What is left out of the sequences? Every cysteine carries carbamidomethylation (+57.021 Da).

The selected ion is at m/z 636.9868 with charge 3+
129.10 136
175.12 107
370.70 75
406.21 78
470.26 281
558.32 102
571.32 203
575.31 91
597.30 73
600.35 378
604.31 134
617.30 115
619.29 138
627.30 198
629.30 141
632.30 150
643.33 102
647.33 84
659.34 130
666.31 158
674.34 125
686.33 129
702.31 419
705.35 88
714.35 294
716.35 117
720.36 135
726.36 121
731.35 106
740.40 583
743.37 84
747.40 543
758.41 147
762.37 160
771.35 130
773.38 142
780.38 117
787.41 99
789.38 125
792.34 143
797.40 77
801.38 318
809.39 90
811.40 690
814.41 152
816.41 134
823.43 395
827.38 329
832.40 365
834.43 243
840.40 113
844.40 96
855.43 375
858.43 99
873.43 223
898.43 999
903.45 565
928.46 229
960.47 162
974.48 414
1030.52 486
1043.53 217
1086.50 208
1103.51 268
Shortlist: {"ATEKPDGAGALSPPM[Oxidation]PPEK": "90%"}
Molecular formula: C82H133N21O29S
Calculated monoisotopic mass: 1907.9299 Da
Error: +4.5 ppm
Bond coverage: 6 of 18
Protein match: WD domain, G-beta repeat-containing protein (BN1205_095510, A0A125YVF2)
Organism: Toxoplasma gondii
Observed mass: 1907.939 Da
Explained peaks: {"y4": 470.26, "y5": 617.30, "y6": 714.35, "y7": 811.40, "y7^2": 406.21, "b9": 827.38, "b10": 898.43, "b15^2": 720.36, "y1-H2O": 129.10, "y7-CH4SO": 747.40, "y12-NH3^2": 597.30, "y15-H2O^2": 731.35, "b9-H2O": 809.39}

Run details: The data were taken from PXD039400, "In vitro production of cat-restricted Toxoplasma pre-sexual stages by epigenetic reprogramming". Organisms in this study: Homo sapiens and Toxoplasma gondii RH. The sample: strain: RH AP2XII-1 mAID / AP2XI-2 mAID; material: infected human foreskin fibroblast cells; genotype: AP2XII-1 and AP2XI-2 conditional double knockdown (auxin-inducible degron); treatment: indole-3-acetic acid (AP2 depletion); time: 48 h; medium: DMEM with 10% fetal bovine serum. The protease used was trypsin. The instrument in this experiment was Q Exactive HF.